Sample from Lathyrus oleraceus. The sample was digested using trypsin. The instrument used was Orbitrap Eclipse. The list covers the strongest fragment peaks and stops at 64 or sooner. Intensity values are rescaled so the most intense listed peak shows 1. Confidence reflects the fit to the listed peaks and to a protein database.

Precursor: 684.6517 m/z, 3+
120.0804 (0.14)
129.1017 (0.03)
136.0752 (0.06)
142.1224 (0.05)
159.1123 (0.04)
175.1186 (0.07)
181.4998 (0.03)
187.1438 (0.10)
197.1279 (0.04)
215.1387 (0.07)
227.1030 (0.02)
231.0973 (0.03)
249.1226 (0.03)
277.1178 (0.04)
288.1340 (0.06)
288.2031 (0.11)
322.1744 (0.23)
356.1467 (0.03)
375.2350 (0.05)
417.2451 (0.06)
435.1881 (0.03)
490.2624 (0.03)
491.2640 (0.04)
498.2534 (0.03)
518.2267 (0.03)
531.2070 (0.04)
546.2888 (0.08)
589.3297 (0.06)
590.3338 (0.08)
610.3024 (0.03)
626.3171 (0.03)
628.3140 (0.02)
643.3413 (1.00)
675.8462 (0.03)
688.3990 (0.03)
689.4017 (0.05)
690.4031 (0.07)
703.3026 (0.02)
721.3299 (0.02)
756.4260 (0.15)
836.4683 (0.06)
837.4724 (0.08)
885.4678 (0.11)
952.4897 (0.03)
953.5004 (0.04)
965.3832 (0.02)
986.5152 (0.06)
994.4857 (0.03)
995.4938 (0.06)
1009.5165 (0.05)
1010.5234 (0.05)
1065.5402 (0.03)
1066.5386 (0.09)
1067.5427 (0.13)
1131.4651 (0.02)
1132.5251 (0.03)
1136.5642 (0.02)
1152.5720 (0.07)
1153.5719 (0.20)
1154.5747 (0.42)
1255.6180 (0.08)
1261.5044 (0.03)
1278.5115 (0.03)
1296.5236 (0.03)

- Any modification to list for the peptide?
  Modifications to report: none.

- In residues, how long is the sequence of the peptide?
  A total of 18 residues.

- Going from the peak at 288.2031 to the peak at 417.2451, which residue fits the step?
  The distance between the peaks is 129.0420, which fits the residue mass of glutamate (E), 129.0426.

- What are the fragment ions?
  175.1186: y1
288.2031: y2
417.2451: y3
546.2888: y4
643.3413: y5
322.1744: y5^2+
756.4260: y6
885.4678: y7
986.5152: y8
435.1881: b4
965.3832: b9
1296.5236: b12
626.3171: y5-NH3
288.1340: b3-H2O
518.2267: b5-H2O
703.3026: b7-H2O
1278.5115: b12-H2O
227.1030: int. PE
231.0973: int. ET
249.1226: int. TF
277.1178: int. FE
356.1467: int. PEE
120.0804: imm F

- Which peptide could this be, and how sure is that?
  GTFETGQEDTTEIPEELR - 99%

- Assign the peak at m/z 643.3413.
  The annotation at m/z 643.3413 is y5, which stands for the last 5 residues (PEELR), charge 1+.

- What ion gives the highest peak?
  Peak m/z 643.3413 -> y5: the last 5 residues (PEELR), charge 1+.

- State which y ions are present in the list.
  y1, y2, y3, y4, y5, y6, y7 and y8.

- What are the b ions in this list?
  b4, b9 and b12.